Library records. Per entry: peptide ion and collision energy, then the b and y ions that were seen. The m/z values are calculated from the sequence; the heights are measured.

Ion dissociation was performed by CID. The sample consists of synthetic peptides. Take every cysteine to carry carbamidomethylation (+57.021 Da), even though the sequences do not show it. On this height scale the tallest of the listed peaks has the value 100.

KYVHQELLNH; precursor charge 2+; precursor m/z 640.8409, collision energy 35
  ion at 270.1197, 22 [y2]
  ion at 292.1656, 6 [b2]
  ion at 313.1689, 4 [y5^2]
  ion at 377.1981, 3 [y6^2]
  ion at 383.2037, 14 [y3]
  ion at 391.2340, 18 [b3]
  ion at 393.2007, 4 [b6^2]
  ion at 445.7276, 24 [y7^2]
  ion at 495.2618, 25 [y8^2]
  ion at 496.2878, 28 [y4]
  ion at 506.2847, 15 [b8^2]
  ion at 528.2929, 46 [b4]
  ion at 563.3062, 11 [b9^2]
  ion at 576.7935, 100 [y9^2]
  ion at 625.3304, 38 [y5]
  ion at 656.3515, 14 [b5]
  ion at 753.3890, 54 [y6]
  ion at 785.3940, 33 [b6]
  ion at 890.4479, 63 [y7]
  ion at 898.4781, 34 [b7]
  ion at 989.5163, 30 [y8]
  ion at 1011.5622, 58 [b8]
  ion at 1125.6051, 92 [b9]
  ion at 1152.5796, 16 [y9]

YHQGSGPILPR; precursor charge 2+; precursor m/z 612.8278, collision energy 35
  ion at 175.1190, 1 [y1]
  ion at 272.1717, 12 [y2]
  ion at 287.1244, 1 [b5^2]
  ion at 298.2000, 1 [y5^2]
  ion at 301.1295, 70 [b2]
  ion at 364.1616, 1 [b7^2]
  ion at 370.2267, 1 [y7^2]
  ion at 385.2558, 8 [y3]
  ion at 429.1881, 26 [b3]
  ion at 462.7667, 2 [y9^2]
  ion at 477.2456, 1 [b9^2]
  ion at 486.2096, 3 [b4]
  ion at 498.3398, 1 [y4]
  ion at 531.2961, 29 [y10^2]
  ion at 573.2416, 5 [b5]
  ion at 595.3926, 39 [y5]
  ion at 630.2631, 3 [b6]
  ion at 652.4141, 12 [y6]
  ion at 727.3158, 1 [b7]
  ion at 739.4461, 7 [y7]
  ion at 796.4676, 57 [y8]
  ion at 840.3999, 7 [b8]
  ion at 924.5261, 100 [y9]
  ion at 953.4839, 17 [b9]
  ion at 1050.5367, 1 [b10]
  ion at 1061.5851, 1 [y10]

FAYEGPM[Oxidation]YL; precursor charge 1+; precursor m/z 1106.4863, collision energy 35
  ion at 382.1761, 1 [b3]
  ion at 442.2006, 3 [y3]
  ion at 511.2187, 1 [b4]
  ion at 539.2534, 48 [y4]
  ion at 568.2402, 1 [b5]
  ion at 596.2748, 59 [y5]
  ion at 665.2930, 3 [b6]
  ion at 725.3174, 32 [y6]
  ion at 812.3284, 21 [b7]
  ion at 888.3808, 70 [y7]
  ion at 959.4179, 3 [y8]
  ion at 975.3917, 100 [b8]